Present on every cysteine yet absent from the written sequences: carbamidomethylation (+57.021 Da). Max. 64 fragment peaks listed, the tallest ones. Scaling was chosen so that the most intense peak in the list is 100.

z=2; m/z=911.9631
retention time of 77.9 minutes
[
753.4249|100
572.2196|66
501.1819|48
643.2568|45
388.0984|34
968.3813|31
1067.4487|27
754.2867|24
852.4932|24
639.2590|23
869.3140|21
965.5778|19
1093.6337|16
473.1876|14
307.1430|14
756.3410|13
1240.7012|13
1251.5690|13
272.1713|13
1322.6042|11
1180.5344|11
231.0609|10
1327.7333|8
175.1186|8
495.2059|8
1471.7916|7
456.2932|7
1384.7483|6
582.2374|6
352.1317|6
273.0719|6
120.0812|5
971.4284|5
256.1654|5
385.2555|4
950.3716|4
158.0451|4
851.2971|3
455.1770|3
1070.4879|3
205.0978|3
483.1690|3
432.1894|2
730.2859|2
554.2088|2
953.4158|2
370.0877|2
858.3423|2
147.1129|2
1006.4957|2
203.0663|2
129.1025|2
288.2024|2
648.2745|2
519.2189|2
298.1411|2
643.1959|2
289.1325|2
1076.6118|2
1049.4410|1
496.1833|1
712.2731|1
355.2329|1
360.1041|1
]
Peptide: FGM(+15.99)SGSFQLVPAEALPR
Confidence: very high
Close rivals: nothing close
Mods: oxidation on M3
Chemical formula: C82H127N21O24S
Calculated monoisotopic mass: 1821.9084 Da
Precursor error: +1.8 ppm
Bond coverage: 13 of 16
What each peak is:
mz,ion
120.0812,F immonium
175.1186,y1
205.0978,b2
272.1713,y2
298.1411,int(PAE)
352.1317,b3
385.2555,y3
432.1894,b5-CH4SO
456.2932,y4
496.1833,b5
519.2189,b6-CH4SO
712.2731,b7-H2O
730.2859,b7
753.4249,y7
852.4932,y8
858.3423,b8
953.4158,b9-H2O
965.5778,y9
971.4284,b9
1006.4957,b10-CH4SO
1070.4879,b10
1076.6118,y10-NH3
1093.6337,y10
1240.7012,y11
1327.7333,y12
1384.7483,y13
1471.7916,y14

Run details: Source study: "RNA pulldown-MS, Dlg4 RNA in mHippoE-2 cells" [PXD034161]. The sample comes from Mus musculus. The study seeks RNA-binding proteins that prefer m6A-modified RNA, using a biotinylated RNA bait from a known m6A site in the Dlg4 (PSD-95) mRNA 3'-UTR. Lysates of a mouse hippocampal cell line were pulled down with m6A-RNA, unmodified A-RNA or no RNA, and the eluates were compared by proteomics. The sample: strain: mHippoE-2; material: hippocampal cell line lysate; extract: RNA pulldown, streptavidin-agarose, biotin elution. The digest was prepared with trypsin. What were the spectra measured on? Q Exactive HF.